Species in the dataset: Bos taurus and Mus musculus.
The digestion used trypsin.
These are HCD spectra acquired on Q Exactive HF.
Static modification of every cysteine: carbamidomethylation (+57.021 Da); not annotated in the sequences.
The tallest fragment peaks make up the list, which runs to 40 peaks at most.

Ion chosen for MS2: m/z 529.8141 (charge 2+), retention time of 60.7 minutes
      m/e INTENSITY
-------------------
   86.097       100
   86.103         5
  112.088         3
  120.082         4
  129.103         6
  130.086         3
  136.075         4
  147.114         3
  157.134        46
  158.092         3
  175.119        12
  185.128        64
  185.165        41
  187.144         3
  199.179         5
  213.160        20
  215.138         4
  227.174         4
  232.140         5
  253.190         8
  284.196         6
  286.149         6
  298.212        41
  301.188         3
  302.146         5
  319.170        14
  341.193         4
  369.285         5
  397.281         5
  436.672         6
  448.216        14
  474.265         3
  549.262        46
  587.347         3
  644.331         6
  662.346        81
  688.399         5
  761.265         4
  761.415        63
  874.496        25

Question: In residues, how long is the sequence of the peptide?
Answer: 10 residues long.

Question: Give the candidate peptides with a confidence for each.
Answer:
1) ALIVLTESGR: 99%

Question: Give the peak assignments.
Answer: 86.097 imm L/I; 112.088 imm R-NH3; 157.134 a2+; 158.092 y1-NH3+; 175.119 y1+; 185.128 b2+; 185.165 internal-IV-CO; 187.144 internal-LT-CO; 199.179 internal-LI-CO; 213.160 internal-IV; 215.138 internal-LT; 227.174 internal-LI; 232.140 y2+; 298.212 b3+; 302.146 y3-NH3+; 319.170 y3+; 369.285 a4+; 397.281 b4+; 448.216 y4+; 549.262 y5+; 644.331 y6-H2O+; 662.346 y6+; 761.415 y7+; 874.496 y8+

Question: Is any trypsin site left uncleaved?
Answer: There are none.

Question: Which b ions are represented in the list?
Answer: b2, b3 and b4.

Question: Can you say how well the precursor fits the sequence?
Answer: Computed m/z 529.8139, giving +0.5 ppm error.